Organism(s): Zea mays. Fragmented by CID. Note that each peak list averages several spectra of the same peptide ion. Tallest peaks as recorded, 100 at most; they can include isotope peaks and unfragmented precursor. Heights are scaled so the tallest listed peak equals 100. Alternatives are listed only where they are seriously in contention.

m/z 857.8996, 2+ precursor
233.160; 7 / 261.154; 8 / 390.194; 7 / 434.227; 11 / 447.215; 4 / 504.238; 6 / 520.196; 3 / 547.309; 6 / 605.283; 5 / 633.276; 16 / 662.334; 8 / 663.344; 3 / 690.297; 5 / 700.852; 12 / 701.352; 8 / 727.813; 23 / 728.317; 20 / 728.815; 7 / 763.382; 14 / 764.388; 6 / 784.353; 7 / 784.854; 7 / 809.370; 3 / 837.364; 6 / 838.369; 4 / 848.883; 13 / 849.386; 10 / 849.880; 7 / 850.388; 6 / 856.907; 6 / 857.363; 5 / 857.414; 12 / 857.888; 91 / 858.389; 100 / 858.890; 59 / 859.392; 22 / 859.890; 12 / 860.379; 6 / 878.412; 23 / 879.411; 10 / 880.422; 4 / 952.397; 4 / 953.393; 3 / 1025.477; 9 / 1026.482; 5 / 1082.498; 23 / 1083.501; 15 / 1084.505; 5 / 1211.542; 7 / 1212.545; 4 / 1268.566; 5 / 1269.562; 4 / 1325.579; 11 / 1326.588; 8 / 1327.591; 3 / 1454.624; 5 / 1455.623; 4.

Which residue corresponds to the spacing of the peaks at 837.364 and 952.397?
Gap: 115.033 | Match: aspartate (D) | Residue mass: 115.027

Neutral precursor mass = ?
Result 1713.785 Da; calc: (m/z − 1.00728) × 2.

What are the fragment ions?
- y4, 434.23
- y5, 547.31
- y6, 662.33
- y7, 763.38
- y8, 878.41
- y9, 1025.48
- y10, 1082.50
- y11, 1211.54
- y12, 1268.57
- y13, 1325.58
- y14, 1454.62
- y14^2, 727.81
- y15^2, 784.35
- b2, 261.15
- b3, 390.19
- b4, 447.22
- b5, 504.24
- b6, 633.28
- b7, 690.30
- b8, 837.36
- b9, 952.40
- a2, 233.16
- a6, 605.28
- a8, 809.37
- parent-18^2, 848.88
- parent^2, 857.89
- y6+i, 663.34
- y14^2+i, 728.32
- y14^2+2i, 728.82
- y7+i, 764.39
- y15^2+i, 784.85
- b8+i, 838.37
- parent-18^2+i, 849.39
- parent-18^2+2i, 849.88
- parent-18^2+3i, 850.39
- parent^2+i, 858.39
- parent^2+2i, 858.89
- parent^2+3i, 859.39
- y8+i, 879.41
- y8+2i, 880.42
- b9+i, 953.39
- y9+i, 1026.48
- y10+i, 1083.50
- y10+2i, 1084.51
- y11+i, 1212.55
- y12+i, 1269.56
- y13+i, 1326.59
- y13+2i, 1327.59
- y14+i, 1455.62

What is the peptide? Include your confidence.
FLEGGEGFDTDITGTR
Confidence: confident, 99%

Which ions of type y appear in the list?
y4, y5, y6, y7, y8, y9, y10, y11, y12, y13, y14 and y15.

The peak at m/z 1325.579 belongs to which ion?
At m/z 1325.579: y13, corresponding to the last 13 residues (GGEGFDTDITGTR), charge 1+.

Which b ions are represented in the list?
b2, b3, b4, b5, b6, b7, b8 and b9.